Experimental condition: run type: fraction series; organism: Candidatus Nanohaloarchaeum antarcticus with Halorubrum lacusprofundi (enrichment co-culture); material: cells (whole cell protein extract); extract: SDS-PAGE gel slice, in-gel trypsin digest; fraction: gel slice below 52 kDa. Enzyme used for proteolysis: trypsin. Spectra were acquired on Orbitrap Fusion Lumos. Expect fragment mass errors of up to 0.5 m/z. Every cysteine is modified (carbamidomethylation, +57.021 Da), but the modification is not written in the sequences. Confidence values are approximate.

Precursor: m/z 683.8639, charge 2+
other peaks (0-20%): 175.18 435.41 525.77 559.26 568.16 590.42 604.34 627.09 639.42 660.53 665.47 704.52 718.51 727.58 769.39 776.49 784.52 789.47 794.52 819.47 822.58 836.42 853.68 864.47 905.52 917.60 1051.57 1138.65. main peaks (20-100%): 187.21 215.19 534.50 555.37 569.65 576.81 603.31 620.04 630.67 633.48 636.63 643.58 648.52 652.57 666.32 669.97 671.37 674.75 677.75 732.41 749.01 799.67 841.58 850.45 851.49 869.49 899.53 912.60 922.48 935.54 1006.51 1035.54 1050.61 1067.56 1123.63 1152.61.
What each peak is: y6 at 666.32; y7 +K at 794.52; y8 +G at 851.49; y9 +A at 922.48; y10 +E at 1051.57; y11 +T at 1152.61; y11++ at 576.81; y12++ +L at 633.48; b2 +TL at 215.19; b8 at 864.47; b9 +A at 935.54; b10 +D at 1050.61; y7-H2O at 776.49; y9-NH3 at 905.52; b6-H2O at 555.37; b9-H2O at 917.60; a2 at 187.21; prec-H2O++ at 674.75
Matches: {"TLTEAGKYADVAK": "near certain, 99%"}
Chemical formula: C60H99N15O21; Calculated mass: 1365.7140 Da; Bond coverage: 10 of 12; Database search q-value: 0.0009; Precursor neutral mass: 1365.713 Da; Order not shown by the fragments: V11-K13